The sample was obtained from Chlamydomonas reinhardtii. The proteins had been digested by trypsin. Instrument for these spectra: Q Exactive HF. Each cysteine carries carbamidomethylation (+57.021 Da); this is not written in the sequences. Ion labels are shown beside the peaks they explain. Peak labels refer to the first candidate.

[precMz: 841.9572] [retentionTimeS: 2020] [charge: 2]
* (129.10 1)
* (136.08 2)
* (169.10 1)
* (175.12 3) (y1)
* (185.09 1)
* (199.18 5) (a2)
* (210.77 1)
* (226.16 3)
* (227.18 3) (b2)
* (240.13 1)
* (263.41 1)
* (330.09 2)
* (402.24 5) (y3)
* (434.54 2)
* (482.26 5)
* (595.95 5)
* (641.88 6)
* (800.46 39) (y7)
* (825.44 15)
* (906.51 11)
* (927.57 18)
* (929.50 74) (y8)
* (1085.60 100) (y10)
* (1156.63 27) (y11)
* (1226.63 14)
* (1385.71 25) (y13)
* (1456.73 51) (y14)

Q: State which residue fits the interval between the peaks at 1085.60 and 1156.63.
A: gap=71.03; residue=alanine (A); residue mass=71.04

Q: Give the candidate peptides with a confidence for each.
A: LIADNAGVEGEVIVQR
Estimated confidence: secure, 99%